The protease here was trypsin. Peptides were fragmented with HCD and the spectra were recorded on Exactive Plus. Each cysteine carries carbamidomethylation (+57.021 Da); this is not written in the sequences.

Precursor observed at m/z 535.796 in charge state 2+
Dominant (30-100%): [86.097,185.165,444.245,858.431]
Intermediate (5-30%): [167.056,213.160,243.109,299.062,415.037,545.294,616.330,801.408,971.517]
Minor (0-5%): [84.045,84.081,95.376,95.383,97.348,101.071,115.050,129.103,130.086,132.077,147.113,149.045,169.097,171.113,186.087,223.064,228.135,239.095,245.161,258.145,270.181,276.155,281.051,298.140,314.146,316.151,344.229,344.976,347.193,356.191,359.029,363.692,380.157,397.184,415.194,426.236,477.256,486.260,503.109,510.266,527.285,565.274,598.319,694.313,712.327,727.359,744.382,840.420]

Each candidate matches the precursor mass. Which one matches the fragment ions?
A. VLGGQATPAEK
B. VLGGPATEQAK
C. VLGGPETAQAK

Answer: A (VLGGQATPAEK). Matched b and y ions stand at 13 for A, 8 for B and 8 for C.

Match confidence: 0.99
Peak identities:
  147.113 y1 +K
  276.155 y2 +E
  347.193 y3 +A
  444.245 y4 +P
  545.294 y5 +T
  616.330 y6 +A
  744.382 y7 +Q
  801.408 y8 +G
  858.431 y9 +G
  971.517 y10 +L
  486.260 y10^2+
  213.160 b2 +VL
  270.181 b3 +G
  129.103 y1-18
  130.086 y1-17
  258.145 y2-18
  426.236 y4-18
  598.319 y6-18
  727.359 y7-17
  363.692 y7-18^2+
  840.420 y9-18
  477.256 y10-18^2+
  185.165 a2
  527.285 parent-17^2+
  115.050 int GG
  169.097 int PA
  171.113 int LG
  186.087 int GQ
  228.135 int LGG
  243.109 int GGQ
  298.140 int PAE
  314.146 int GGQA
  356.191 int LGGQ
  84.045 imm. E-18
  84.081 imm. K-17
  86.097 imm. L/I
  101.071 imm. Q